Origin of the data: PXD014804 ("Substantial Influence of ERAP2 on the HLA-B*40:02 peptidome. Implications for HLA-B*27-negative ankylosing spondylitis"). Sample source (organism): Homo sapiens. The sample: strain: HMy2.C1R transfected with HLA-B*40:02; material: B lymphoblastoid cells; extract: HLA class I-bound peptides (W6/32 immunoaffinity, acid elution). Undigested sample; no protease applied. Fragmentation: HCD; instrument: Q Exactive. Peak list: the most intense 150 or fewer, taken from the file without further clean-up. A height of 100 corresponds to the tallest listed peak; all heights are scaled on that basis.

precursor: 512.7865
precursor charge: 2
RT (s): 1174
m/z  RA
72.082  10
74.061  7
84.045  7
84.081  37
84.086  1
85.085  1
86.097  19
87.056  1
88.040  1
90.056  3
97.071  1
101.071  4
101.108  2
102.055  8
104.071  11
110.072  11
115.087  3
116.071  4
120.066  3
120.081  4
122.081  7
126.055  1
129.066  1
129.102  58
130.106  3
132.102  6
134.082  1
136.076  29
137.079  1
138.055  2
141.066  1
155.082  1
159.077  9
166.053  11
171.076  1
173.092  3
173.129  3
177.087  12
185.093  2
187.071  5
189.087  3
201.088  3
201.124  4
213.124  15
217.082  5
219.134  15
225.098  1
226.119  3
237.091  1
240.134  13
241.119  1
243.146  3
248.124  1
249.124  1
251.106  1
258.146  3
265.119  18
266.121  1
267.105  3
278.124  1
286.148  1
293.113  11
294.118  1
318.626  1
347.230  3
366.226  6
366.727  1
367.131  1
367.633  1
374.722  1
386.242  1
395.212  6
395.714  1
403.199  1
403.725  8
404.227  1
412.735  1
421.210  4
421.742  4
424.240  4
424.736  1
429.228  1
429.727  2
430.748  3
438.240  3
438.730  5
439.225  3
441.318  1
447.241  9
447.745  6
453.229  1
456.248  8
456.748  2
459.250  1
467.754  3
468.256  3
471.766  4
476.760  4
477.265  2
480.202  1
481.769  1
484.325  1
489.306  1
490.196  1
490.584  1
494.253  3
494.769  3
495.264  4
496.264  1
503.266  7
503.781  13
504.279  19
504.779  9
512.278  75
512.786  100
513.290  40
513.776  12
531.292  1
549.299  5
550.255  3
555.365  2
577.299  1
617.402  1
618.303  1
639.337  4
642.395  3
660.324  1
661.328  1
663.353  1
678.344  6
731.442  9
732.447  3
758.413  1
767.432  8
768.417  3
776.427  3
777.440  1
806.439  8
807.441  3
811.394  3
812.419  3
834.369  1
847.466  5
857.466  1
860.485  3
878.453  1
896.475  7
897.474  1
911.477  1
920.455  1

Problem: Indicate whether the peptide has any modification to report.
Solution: None.

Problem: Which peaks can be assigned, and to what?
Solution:
imm(E-H2O) 84.05
imm(K-NH3) 84.08
imm(K-NH3) 13C 85.09
imm(L/I) 86.10
a1 101.11
imm(E) 102.06
y1 132.10
imm(Y) 136.08
imm(Y) 13C 137.08
y2-H2O 201.12
y2 219.13
b2-H2O 240.13
b2-NH3 241.12
b2 258.15
y3 347.23
b3 386.24
b6-NH3²⁺ 395.21
b6-NH3²⁺ 13C 395.71
internal EKY-H2O 403.20
b6²⁺ 403.73
b6²⁺ 13C 404.23
internal EKY 421.21
b7-H2O²⁺ 438.24
b7-NH3²⁺ 438.73
b7²⁺ 447.24
b7²⁺ 13C 447.75
y4-NH3 459.25
parent-H2O²⁺ 503.78
parent-NH3²⁺ 504.28
parent-NH3²⁺ 13C 504.78
parent²⁺ 512.79
parent²⁺ 13C 513.29
b4-H2O 531.29
b4 549.30
internal EKYE 550.26
y5 639.34
b5 678.34
y6 767.43
b6 806.44
b6 13C 807.44
y7 896.48
y7 13C 897.47

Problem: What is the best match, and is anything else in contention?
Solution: KEKYEKSL [99%]

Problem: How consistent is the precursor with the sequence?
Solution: With a calculated m/z of 512.7873, the error comes to -1.6 ppm.